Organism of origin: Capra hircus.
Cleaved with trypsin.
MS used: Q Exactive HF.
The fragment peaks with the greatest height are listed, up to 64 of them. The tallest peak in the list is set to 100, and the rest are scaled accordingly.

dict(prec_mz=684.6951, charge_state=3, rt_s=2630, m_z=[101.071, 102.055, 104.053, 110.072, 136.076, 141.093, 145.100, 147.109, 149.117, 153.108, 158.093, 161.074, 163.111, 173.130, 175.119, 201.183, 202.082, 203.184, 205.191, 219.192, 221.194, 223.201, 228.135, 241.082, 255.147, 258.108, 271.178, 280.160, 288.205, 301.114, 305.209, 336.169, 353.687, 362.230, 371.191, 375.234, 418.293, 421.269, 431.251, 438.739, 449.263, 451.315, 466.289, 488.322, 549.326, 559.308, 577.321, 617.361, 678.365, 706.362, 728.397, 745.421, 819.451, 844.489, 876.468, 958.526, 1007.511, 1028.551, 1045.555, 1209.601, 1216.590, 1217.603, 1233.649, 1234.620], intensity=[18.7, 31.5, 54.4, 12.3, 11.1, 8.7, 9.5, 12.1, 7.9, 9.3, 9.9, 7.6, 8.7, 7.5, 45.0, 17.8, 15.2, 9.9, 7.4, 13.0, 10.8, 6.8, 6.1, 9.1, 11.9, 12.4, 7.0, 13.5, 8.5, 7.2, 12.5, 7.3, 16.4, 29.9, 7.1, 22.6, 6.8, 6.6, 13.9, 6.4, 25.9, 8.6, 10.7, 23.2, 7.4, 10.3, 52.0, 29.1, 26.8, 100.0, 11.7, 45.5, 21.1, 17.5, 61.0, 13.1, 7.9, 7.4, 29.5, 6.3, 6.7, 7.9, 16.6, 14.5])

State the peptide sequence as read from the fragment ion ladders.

The neutral mass of the precursor (m/z 684.6951, 3+) is 2051.063 Da.

y series read C-terminus first; origin at water plus a proton (19.018):
y1 175.119: +156.101 = R
y2 288.205: +113.086 = L/I
y3 375.234: +87.029 = S
y4 488.322: +113.088 = L/I
y5 617.361: +129.039 = E
y6 745.421: +128.060 = Q
y7 844.489: +99.068 = V
y8 958.526: +114.037 = N
y9 1045.555: +87.029 = S
Between the last y ion and the whole peptide (MH+): 1006.52 = an unassigned stretch

b ladder, starting at 1.007 for a proton, read from the N-terminus:
b1 362.230: +361.223 = G with the terminal +304.21
b2 449.263: +87.033 = S
b3 577.321: +128.058 = Q
b4 706.362: +129.041 = E
b5 819.451: +113.089 = L/I
b6 876.468: +57.017 = G
b7 1007.511: +131.043 = M

Peptide matched to the spectrum: [+304.2054]-GSQELGMSNVQELSLR, computed mass 2051.062 Da. Telling L from I takes more than these masses.

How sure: confident, 99%
Annotated peaks:
175.119 → y1 +R
288.205 → y2 +L
375.234 → y3 +S
488.322 → y4 +L
617.361 → y5 +E
745.421 → y6 +Q
844.489 → y7 +V
958.526 → y8 +N
1045.555 → y9 +S
362.230 → b1 +[+304.2054]-G
449.263 → b2 +S
577.321 → b3 +Q
706.362 → b4 +E
819.451 → b5 +L
876.468 → b6 +G
1007.511 → b7 +M
158.093 → y1-NH3
271.178 → y2-NH3
728.397 → y6-NH3
1028.551 → y9-NH3
1216.590 → y11-NH3
431.251 → b2-H2O
559.308 → b3-H2O
421.269 → a2
549.326 → a3
202.082 → internal-SN
228.135 → internal-VQ
258.108 → internal-QE
371.191 → internal-QEL
101.071 → immonium Q
102.055 → immonium E
104.053 → immonium M
305.209 → tag ion
1217.603 → y11-NH3 M+1